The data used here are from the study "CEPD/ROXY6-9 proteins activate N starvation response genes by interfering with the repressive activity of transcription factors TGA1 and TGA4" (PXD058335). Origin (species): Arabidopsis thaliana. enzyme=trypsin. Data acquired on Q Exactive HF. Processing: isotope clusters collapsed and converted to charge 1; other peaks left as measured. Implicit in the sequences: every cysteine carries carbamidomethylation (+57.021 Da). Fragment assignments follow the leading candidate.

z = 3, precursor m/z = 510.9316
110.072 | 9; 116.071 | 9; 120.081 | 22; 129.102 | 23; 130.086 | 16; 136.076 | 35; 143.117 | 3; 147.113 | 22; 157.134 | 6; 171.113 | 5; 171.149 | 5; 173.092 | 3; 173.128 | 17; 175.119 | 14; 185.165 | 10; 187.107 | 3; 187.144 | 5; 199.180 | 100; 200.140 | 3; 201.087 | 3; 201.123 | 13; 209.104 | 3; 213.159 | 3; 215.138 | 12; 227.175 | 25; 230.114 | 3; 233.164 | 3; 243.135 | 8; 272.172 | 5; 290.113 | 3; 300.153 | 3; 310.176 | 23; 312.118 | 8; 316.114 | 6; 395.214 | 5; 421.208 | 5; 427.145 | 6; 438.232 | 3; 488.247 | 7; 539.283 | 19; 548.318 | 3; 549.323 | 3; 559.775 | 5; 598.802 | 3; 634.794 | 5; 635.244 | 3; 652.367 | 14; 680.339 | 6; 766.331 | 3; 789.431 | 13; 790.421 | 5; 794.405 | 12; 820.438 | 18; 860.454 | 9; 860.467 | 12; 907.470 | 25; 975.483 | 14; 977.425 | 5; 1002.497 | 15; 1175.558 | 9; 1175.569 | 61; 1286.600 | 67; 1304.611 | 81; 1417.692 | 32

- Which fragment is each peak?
  y1 +K: 147.113
y2 +Y: 310.176
y3 +Q: 438.232
y4 +T: 539.283
y5 +L: 652.367
y6 +H: 789.431
y6^2: 395.214
y7 +A: 860.467
y8 +D: 975.483
y8^2: 488.247
y9^2 +E(me): 559.775
y10 +G: 1175.569
y11 +E: 1304.611
y12 +L: 1417.692
b2 +LL: 227.175
y1-H2O: 129.102
y1-NH3: 130.086
y3-NH3: 421.208
y11-H2O: 1286.600
a2: 199.180
int GE(me)-CO: 173.092
int LT-CO: 187.144
int GE(me): 201.087
int AH: 209.104
int LT: 215.138
int TQ: 230.114
int LE: 243.135
int LEG: 300.153
int GE(me)D: 316.114
immonium H: 110.072
immonium Y: 136.076

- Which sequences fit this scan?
  LLEGE(me)DAHLTQYK
Confidence: 90%
Other possibilities: -